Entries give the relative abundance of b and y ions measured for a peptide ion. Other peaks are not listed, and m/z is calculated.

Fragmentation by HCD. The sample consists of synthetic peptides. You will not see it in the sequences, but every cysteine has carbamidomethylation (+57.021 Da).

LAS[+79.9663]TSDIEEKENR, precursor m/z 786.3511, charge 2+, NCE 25
694.290 100 y11++
804.385 77 y6
610.791 68 y10++
917.469 53 y7
675.342 47 y5
289.162 43 y2
1119.528 39 y9
546.299 34 y4
418.204 31 y3
655.233 29 b6
1032.496 24 y8
1220.575 20 y10
185.128 18 b2
352.127 16 b3
768.318 15 b7
175.119 14 y1
729.809 10 y12++
1283.540 8 b11
1387.574 8 y11
459.238 6 y7++
560.267 6 y9++

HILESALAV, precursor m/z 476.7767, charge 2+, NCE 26
651.346 100 b6
764.430 81 b7
189.123 54 y2
835.467 37 b8
118.086 35 y1
251.150 9 b2
382.719 9 b7++
580.309 9 b5
326.177 7 b6++
493.277 6 b4
364.234 4 b3
418.237 3 b8++
302.207 2 y3

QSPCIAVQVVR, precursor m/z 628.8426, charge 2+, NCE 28
521.297 100 y9++
1041.587 42 y9
671.420 41 y6
784.504 18 y7
600.383 16 y5
501.314 13 y4
216.098 12 b2
944.535 9 y8
175.119 5 y1
564.813 5 y10++
274.187 3 y2
373.256 3 y3
313.151 2 b3
472.771 2 y8++
1128.619 2 y10

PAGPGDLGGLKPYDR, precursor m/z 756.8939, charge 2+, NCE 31
672.849 100 y13++
550.262 59 y4
644.338 42 y12++
905.484 41 y8
175.119 38 y1
1018.568 33 y9
708.367 27 y14++
495.220 20 b6
226.119 19 b3
678.357 19 y5
1344.691 16 y13
169.097 12 b2
848.462 12 y7
963.526 11 b11
1287.669 9 y12
509.788 8 y9++
791.441 8 y6
1190.616 8 y11
1338.669 8 b14
1415.728 8 y14
567.301 6 y10++
1133.595 6 y10
380.193 3 b5
453.246 3 y8++
835.431 3 b10

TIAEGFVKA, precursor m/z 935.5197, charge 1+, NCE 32
218.150 100 y2
215.139 77 b2
521.308 64 y5
472.240 52 b5
721.388 52 y7
619.309 45 b6
286.176 41 b3
317.218 36 y3
650.351 36 y6
464.287 29 y4
718.377 21 b7
415.219 16 b4

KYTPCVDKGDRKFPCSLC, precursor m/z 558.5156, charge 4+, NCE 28
179.048 100 y1
685.005 28 b17+++
647.310 18 b16+++
613.616 9 y15+++
292.133 7 y2
919.921 6 y15++
292.166 4 b2
393.213 4 b3
684.332 4 y11++
701.653 4 y17+++
618.299 3 b15+++
741.845 3 y12++
864.392 3 b7
532.605 2 b13+++
650.297 2 b5
791.379 2 y13++
871.395 2 y14++
970.461 2 b16++
620.284 1 y10++

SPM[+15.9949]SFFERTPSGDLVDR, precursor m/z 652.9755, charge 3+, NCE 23
696.349 100 y12++
813.400 95 y14++
886.917 62 y15++
769.884 51 y13++
550.247 37 b9++
622.815 29 y11++
858.432 24 y8
429.719 21 y8++
558.294 21 y10++
185.092 16 b2
566.228 12 b5
419.159 11 b4
175.119 10 y1
499.724 9 b8++
502.298 9 y4
728.314 9 b13++
891.904 9 b16++
674.347 7 y6
761.379 7 y7
1099.488 7 b9
642.290 6 b11++
713.296 6 b6
332.127 5 b3
598.774 4 b10++
617.325 4 y5
389.214 2 y3
670.801 2 b12++
935.444 2 y16++
959.479 2 y9
290.146 1 y2
480.243 1 y9++
784.856 1 b14++
842.339 1 b7

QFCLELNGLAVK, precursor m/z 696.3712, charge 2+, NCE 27
843.493 100 y8
714.451 92 y7
317.218 83 y3
1116.608 67 y10
956.578 58 y9
601.367 54 y6
276.134 46 b2
147.113 42 y1
487.324 29 y5
246.181 25 y2
430.302 25 y4
436.165 25 b3
558.808 21 y10++
549.249 8 b4
632.342 4 y11++
1263.677 4 y11

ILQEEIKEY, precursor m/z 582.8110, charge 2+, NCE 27
938.447 100 y7
810.388 64 y6
227.175 59 b2
439.219 48 y3
469.727 37 y7++
1051.531 36 y8
182.081 25 y1
681.345 23 y5
355.234 22 b3
552.303 20 y4
983.541 20 b8
526.269 16 y8++
613.319 16 b5
726.403 11 b6
311.124 6 y2
484.277 6 b4
492.274 4 b8++
854.498 3 b7

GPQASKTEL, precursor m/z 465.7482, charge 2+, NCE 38
155.081 100 b2
132.102 31 y1
490.287 29 y4
577.319 28 y5
283.140 25 b3
648.356 25 y6
354.177 13 b4
362.192 12 y3
776.415 7 y7
441.209 5 b5
670.352 4 b7
261.145 3 y2
569.304 3 b6
799.394 2 b8

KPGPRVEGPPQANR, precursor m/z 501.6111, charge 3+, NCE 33
687.865 100 y13++
639.339 16 y12++
585.310 9 y5
610.828 3 y11++
739.385 3 y7
175.119 2 y1
226.155 2 b2
341.685 2 y6++
459.761 2 b9++
821.463 2 b8
488.258 1 y4
682.363 1 y6

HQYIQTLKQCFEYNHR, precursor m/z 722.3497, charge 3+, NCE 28
950.462 100 y14++
266.125 53 b2
1014.491 43 y15++
1153.484 34 y8
1025.426 31 y7
868.930 22 y13++
884.462 22 b7
865.395 21 y6
641.293 19 y9++
589.284 18 y4
175.119 15 y1
718.327 15 y5
748.359 13 y11++
429.188 12 b3
542.272 12 b4
570.812 12 b9++
670.331 12 b5
812.388 12 y12++
577.246 11 y8++
1281.579 11 y9
771.378 10 b6
1012.557 7 b8
312.178 6 y2
426.221 6 y3
697.835 3 y10++
386.193 2 b6++
650.827 2 b10++
788.882 2 b12++